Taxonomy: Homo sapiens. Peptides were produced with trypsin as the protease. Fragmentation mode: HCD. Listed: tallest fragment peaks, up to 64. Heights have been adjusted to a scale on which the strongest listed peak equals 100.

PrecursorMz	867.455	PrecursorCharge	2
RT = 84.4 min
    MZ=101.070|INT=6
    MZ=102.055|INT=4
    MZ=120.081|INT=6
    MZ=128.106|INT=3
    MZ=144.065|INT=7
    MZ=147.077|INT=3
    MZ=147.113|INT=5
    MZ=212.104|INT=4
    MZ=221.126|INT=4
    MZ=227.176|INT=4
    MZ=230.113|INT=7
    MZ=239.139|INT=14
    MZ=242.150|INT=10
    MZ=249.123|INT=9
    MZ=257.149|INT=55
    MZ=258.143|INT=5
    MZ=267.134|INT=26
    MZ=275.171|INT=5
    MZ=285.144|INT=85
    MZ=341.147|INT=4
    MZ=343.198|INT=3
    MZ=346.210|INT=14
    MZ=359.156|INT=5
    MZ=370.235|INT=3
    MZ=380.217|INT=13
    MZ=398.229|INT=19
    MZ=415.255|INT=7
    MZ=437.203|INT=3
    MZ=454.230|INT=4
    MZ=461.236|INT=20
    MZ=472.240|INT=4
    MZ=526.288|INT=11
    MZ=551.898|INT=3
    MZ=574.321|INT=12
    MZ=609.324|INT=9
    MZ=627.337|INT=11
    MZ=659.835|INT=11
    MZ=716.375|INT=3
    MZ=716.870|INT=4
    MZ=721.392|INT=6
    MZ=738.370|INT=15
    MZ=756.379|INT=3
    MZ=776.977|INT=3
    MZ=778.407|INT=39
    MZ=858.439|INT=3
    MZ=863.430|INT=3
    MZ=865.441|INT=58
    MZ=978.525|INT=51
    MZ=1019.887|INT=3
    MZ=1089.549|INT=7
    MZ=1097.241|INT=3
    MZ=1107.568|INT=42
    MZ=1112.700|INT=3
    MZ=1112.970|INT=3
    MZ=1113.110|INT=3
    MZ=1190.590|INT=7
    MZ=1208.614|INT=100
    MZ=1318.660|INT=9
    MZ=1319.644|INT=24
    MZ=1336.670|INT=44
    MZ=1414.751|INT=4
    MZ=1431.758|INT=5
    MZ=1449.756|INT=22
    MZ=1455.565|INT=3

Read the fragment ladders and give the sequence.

The precursor is at m/z 867.455, its charge is 2+, and its neutral mass is 1732.895 Da.

y series, C-terminal end first, starting from the mass of water plus a proton (19.018):
y1 147.113: +128.095 = K
y2 275.171: +128.058 = Q
y3 346.210: +71.039 = A
y4 461.236: +115.026 = D
y5 574.321: +113.085 = L/I
y6 721.392: +147.071 = F
y7 778.407: +57.015 = G
y8 865.441: +87.034 = S
y9 978.525: +113.084 = L/I
y10 1107.568: +129.043 = E
y11 1208.614: +101.046 = T
y12 1336.670: +128.056 = Q
y13 1449.756: +113.086 = L/I
Final y -> MH+: 284.15 = perhaps F + H, or Q + R (order unknown)

b ions: N-terminus first, starting mass one proton (1.007):
b2 285.144: +284.137 = perhaps F + H (order unknown)
b3 398.229: +113.085 = L/I
b4 526.288: +128.059 = Q
b5 627.337: +101.049 = T
b6 756.379: +129.042 = E

Sequence with mass gaps: [284.137 Da]LQTELSGFLDAQK. L stands for leucine or isoleucine, which have the same mass.

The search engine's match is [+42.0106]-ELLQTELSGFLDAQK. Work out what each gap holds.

284.137 = [+42.0106]-EL (calculated 284.137)
Peptide mass: 1732.888 Da (calculated).

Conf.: firm, 99%
Interpreted peaks: 147.113 [y1], 275.171 [y2], 346.210 [y3], 461.236 [y4], 574.321 [y5], 721.392 [y6], 778.407 [y7], 865.441 [y8], 978.525 [y9], 1107.568 [y10], 1208.614 [y11], 1336.670 [y12], 1449.756 [y13], 285.144 [b2], 398.229 [b3], 526.288 [b4], 627.337 [b5], 756.379 [b6], 258.143 [y2-NH3], 1089.549 [y10-H2O], 1318.660 [y12-H2O], 1319.644 [y12-NH3], 659.835 [y12-H2O++], 1431.758 [y13-H2O], 716.375 [y13-H2O++], 716.870 [y13-NH3++], 267.134 [b2-H2O], 380.217 [b3-H2O], 609.324 [b5-H2O], 738.370 [b6-H2O], 144.065 [a1], 257.149 [a2], 370.235 [a3], 858.439 [precursor-H2O++], 212.104 [QT-H2O internal], 227.176 [LL internal], 230.113 [QT internal], 242.150 [LQ internal], 341.147 [QTE-H2O internal], 343.198 [LQT internal], 359.156 [QTE internal], 472.240 [LQTE internal], 101.070 [immonium Q], 102.055 [immonium E], 120.081 [immonium F]